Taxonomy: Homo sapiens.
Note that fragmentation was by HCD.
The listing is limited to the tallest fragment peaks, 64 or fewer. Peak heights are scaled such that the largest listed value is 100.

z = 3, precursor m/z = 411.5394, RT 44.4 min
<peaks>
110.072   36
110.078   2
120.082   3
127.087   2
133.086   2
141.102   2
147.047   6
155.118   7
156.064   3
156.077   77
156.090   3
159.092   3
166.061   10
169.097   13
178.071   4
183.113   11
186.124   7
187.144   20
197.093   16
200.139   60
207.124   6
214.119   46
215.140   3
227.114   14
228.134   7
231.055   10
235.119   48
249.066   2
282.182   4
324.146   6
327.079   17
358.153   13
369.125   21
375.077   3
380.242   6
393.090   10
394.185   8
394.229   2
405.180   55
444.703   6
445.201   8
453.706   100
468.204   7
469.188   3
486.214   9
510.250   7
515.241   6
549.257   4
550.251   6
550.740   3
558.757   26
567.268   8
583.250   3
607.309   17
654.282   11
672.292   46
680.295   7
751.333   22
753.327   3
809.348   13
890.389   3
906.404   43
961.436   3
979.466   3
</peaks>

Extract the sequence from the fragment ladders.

The neutral mass calculated from the precursor m/z 411.5394 and charge 3+ is 1231.596 Da.

The y-ion series, read from the C-terminus, with a start of 19.018 (water plus a proton):
y1 156.077: +137.059 = H
y2 227.114: +71.037 = A
y3 358.153: +131.039 = M
y4 486.214: +128.061 = Q
y5 672.292: +186.078 = W
y6 809.348: +137.056 = H
y7 906.404: +97.056 = P
Taking the last y ion from MH+ leaves 326.20 = a gap (residues unknown)

So far the sequence reads {326.20}PHWQMAH, with masses in place of the unread parts.

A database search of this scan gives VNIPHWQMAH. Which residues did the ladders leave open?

- VNI: calculated 326.195, observed 326.20
Calculated mass 1231.592 Da; observed 1231.596 Da.

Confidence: confident, 99%
Peak identities: 156.077 -> y1+; 227.114 -> y2+; 358.153 -> y3+; 486.214 -> y4+; 672.292 -> y5+; 809.348 -> y6+; 405.180 -> y6++; 906.404 -> y7+; 453.706 -> y7++; 510.250 -> y8++; 567.268 -> y9++; 214.119 -> b2+; 468.204 -> y4-H2O+; 469.188 -> y4-NH3+; 558.757 -> y9-NH3++; 197.093 -> b2-NH3+; 186.124 -> a2+; 200.139 -> NI-CO internal; 207.124 -> PH-CO internal; 228.134 -> NI internal; 235.119 -> PH internal; 324.146 -> HW internal; 549.257 -> PHWQ internal; 680.295 -> PHWQM internal; 751.333 -> PHWQMA internal; 110.072 -> immonium H; 159.092 -> immonium W